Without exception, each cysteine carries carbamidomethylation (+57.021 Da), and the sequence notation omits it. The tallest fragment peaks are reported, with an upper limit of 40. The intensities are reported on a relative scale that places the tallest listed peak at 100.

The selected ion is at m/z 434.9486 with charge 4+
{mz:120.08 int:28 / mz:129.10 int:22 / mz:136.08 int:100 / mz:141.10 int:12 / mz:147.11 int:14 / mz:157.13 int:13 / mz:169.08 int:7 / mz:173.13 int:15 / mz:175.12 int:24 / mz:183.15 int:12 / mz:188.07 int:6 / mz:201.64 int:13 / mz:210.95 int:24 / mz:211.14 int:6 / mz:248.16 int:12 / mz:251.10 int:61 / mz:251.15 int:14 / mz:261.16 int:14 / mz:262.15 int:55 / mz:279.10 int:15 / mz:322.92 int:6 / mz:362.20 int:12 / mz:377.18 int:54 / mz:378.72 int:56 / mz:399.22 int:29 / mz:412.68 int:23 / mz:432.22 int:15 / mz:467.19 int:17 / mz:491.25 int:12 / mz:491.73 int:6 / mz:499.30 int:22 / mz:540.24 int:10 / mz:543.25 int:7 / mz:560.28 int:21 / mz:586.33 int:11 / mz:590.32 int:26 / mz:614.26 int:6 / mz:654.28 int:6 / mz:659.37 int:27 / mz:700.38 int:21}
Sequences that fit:
* LHDEKEETAGSYDSR (0.90)
Calculated monoisotopic mass: 1735.7649 Da
Precursor error: +0.2 ppm
Matched intensity: 31%
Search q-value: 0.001
Protein: Protein diaphanous homolog 1 (DIAPH1, O60610)
Protein positions: 198-212
Taxon: Homo sapiens
Neutral mass: 1735.765 Da
Order not shown by the fragments: L1-H2, D3-T8, A9-S11
Fragment assignments:
{mz:120.08 int:28 unassigned / mz:129.10 int:22 unassigned / mz:136.08 int:100 Imm-Y / mz:141.10 int:12 unassigned / mz:147.11 int:14 unassigned / mz:157.13 int:13 unassigned / mz:169.08 int:7 unassigned / mz:173.13 int:15 unassigned / mz:175.12 int:24 y_1 / mz:183.15 int:12 unassigned / mz:188.07 int:6 unassigned / mz:201.64 int:13 unassigned / mz:210.95 int:24 unassigned / mz:211.14 int:6 unassigned / mz:248.16 int:12 unassigned / mz:251.10 int:61 unassigned / mz:251.15 int:14 b_2 / mz:261.16 int:14 unassigned / mz:262.15 int:55 y_2 / mz:279.10 int:15 unassigned / mz:322.92 int:6 unassigned / mz:362.20 int:12 unassigned / mz:377.18 int:54 y_3 / mz:378.72 int:56 unassigned / mz:399.22 int:29 unassigned / mz:412.68 int:23 unassigned / mz:432.22 int:15 unassigned / mz:467.19 int:17 unassigned / mz:491.25 int:12 unassigned / mz:491.73 int:6 b_8^2 / mz:499.30 int:22 unassigned / mz:540.24 int:10 y_4 / mz:543.25 int:7 unassigned / mz:560.28 int:21 unassigned / mz:586.33 int:11 unassigned / mz:590.32 int:26 unassigned / mz:614.26 int:6 unassigned / mz:654.28 int:6 unassigned / mz:659.37 int:27 unassigned / mz:700.38 int:21 unassigned}

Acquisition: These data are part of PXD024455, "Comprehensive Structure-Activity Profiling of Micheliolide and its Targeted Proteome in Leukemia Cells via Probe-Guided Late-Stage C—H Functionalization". The sample under study is from Homo sapiens. Sample details: strain: M9-ENL1; material: cell lysate; extract: neutravidin pull-down with biotinylated micheliolide probe. Digestion of the proteins employed trypsin. Note that the data were acquired on Q Exactive Plus with HCD fragmentation.